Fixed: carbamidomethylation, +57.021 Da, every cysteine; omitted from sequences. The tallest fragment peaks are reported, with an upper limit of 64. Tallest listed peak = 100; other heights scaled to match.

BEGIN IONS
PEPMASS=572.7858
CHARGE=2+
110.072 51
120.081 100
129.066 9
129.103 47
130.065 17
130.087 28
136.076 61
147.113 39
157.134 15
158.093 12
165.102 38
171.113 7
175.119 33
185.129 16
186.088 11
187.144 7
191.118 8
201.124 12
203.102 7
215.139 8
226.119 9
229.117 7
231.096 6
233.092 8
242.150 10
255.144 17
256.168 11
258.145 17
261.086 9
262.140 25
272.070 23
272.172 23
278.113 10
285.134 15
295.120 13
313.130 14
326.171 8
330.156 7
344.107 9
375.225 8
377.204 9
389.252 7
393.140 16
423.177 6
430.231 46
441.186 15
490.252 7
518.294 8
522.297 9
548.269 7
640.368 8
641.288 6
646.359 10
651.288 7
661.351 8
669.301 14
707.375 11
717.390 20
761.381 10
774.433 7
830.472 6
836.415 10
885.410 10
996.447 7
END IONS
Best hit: (fo)-FHQLDVTEK
Posterior probability: 0.80
Neutral mass: 1143.557 Da
Fragment assignments: {"immonium H": 110.072, "immonium F": 120.081, "y1-18": 129.103, "y1-17": 130.087, "y1": 147.113, "y2-18": 258.145, "a2": 285.134, "b2-18": 295.120, "b2": 313.130, "y3": 377.204, "b3-18": 423.177, "b3": 441.186, "b5-18": 651.288, "b5": 669.301}

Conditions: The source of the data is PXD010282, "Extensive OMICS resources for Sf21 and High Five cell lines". Organisms in this study: Spodoptera frugiperda and Trichoplusia ni. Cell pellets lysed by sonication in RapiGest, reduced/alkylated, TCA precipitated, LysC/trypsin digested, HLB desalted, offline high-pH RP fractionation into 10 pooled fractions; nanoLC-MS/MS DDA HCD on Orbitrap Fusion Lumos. For digestion, trypsin was used. Multiply charged fragments may be listed at their singly charged m/z, since the data were charge-deconvoluted.